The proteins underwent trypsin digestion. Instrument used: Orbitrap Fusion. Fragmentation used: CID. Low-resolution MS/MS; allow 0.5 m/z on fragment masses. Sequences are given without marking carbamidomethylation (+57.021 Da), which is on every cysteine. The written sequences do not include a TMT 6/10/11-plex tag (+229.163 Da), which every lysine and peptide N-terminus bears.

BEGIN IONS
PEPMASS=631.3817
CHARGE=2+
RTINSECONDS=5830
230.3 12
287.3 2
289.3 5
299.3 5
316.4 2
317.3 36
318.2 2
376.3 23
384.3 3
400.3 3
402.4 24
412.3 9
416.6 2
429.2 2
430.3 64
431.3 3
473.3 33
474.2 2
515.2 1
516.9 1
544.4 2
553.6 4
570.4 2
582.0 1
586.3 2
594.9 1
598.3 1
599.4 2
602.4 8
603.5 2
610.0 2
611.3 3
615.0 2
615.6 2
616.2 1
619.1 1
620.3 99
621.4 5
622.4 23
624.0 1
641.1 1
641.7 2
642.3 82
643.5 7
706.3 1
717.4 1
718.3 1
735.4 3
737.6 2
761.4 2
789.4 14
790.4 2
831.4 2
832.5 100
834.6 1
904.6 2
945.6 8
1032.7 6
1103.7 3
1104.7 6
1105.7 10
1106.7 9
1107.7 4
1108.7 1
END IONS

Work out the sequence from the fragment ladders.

Precursor (2+) at m/z 631.3817: neutral mass 1260.749 Da.

For the y series, read from the C-terminus and start from water plus a proton (19.018):
y1 376.3: +357.3 = K(+229.16)
y2 473.3: +97.0 = P
y3 620.3: +147.0 = F
y4 735.4: +115.1 = D
y5 832.5: +97.1 = P
y6 945.6: +113.1 = L/I
Step from the last y ion to MH+: 316.2 = S with the terminal +229.16

b ladder (N-terminus first), start = proton (1.007):
b1 317.3: +316.3 = S with the terminal +229.16
b2 430.3: +113.0 = L/I
b4 642.3: +212.0 = a gap (could be D + P, or L/I + V, in either order)
b5 789.4: +147.1 = F
Final b -> MH+ less water: 454.3 = a gap (could be K(+229.16) + P, in either order)

It matches SIPDFPK, which is 1260.748 Da by calculation. The steps do not tell L from I, so the letters chosen there are not shown by the ladders.

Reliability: very high
Annotated peaks: 832.5 -> y5 | 620.3 -> y3 | 642.3 -> b4 | 430.3 -> b2 | 317.3 -> b1 | 473.3 -> y2 | 402.4 -> a2 | 376.3 -> y1 | 622.4 -> precursor-H2O^2+ | 789.4 -> b5 | 412.3 -> b2-H2O | 602.4 -> y3-H2O | 945.6 -> y6 | 643.5 -> b4 13C | 621.4 -> y3 13C | 289.3 -> a1 | 735.4 -> y4 | 431.3 -> b2 13C | 474.2 -> y2 13C | 790.4 -> b5 13C